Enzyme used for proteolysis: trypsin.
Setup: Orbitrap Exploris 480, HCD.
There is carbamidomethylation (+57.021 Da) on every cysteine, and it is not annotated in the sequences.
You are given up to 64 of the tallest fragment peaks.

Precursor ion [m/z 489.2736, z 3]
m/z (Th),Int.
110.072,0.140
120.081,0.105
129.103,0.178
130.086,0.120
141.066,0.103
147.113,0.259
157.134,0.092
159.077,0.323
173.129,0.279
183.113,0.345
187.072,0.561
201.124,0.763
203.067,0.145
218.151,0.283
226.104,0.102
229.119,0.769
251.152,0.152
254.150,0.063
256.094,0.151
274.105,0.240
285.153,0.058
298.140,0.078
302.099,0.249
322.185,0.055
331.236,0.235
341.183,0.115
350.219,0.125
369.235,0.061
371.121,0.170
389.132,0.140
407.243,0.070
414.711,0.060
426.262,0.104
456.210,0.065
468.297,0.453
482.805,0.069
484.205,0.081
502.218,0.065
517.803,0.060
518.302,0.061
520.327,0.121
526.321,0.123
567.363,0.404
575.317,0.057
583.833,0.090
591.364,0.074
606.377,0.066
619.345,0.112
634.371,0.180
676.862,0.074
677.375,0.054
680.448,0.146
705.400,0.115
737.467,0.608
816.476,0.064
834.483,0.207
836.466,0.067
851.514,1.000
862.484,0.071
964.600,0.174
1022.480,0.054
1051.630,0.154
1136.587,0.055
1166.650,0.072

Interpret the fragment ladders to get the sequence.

Given a precursor m/z of 489.2736 and a charge of 3+, the neutral mass equals 1464.799 Da.

With water plus a proton (19.018) as the starting point, the y ladder from the C-terminus reads:
y1 147.113: +128.095 = K
y2 218.151: +71.038 = A
y3 331.236: +113.085 = L/I
y4 468.297: +137.061 = H
y5 567.363: +99.066 = V
y6 680.448: +113.085 = L/I
y7 737.467: +57.019 = G
y8 851.514: +114.047 = N
y9 964.600: +113.086 = L/I
y10 1051.630: +87.030 = S
y11 1166.650: +115.020 = D
What remains between the final y ion and the whole peptide (MH+)? 299.16 = a mass that would fit L/I + W

Starting from a proton (1.007), the b series reads from the N-terminus:
b2 229.119: +228.112 = a mass that would fit D + L/I, or E + V, or M + P
b(n) 502.218: +273.099 = a mass that would fit C(+57.02) + L/I, or S + W

The complement of y 1166.650 lies 71.04 from b 229.119: A

So far the sequence reads [228.112]ADSLNGLVHLAK, with masses in place of the unread parts. I and L are not distinguished.

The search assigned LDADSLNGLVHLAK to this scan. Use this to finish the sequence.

Gap 228.112 -> LD (228.111)
The peptide's calculated mass is 1464.794 Da.

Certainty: near certain, 99%
Identified fragments: 851.51 = y8+ | 229.12 = b2+ | 201.12 = a2+ | 737.47 = y7+ | 187.07 = int DA | 468.30 = y4+ | 567.36 = y5+ | 159.08 = int DA-CO | 218.15 = y2+ | 147.11 = y1+ | 302.10 = int DAD | 274.11 = int ADS | 331.24 = y3+ | 834.48 = y8-NH3+ | 129.10 = y1-H2O+ | 964.60 = y9+ | 1051.63 = y10+ | 251.15 = int HL | 256.09 = int ADS-H2O | 680.45 = y6+ | 203.07 = int DS | 110.07 = immonium H | 389.13 = int DADS | 350.22 = int LVH | 526.32 = y10++ | 130.09 = y1-NH3+ | 619.35 = y12++ | 426.26 = y8++ | 583.83 = y11++ | 484.21 = b5-H2O+ | 676.86 = y13++ | 1166.65 = y11+ | 407.24 = int GLVH | 482.81 = y9++ | 502.22 = b5+ | 369.24 = y7++ | 518.30 = y10-NH3++ M+1 | 517.80 = y10-NH3++ | 575.32 = y11-NH3++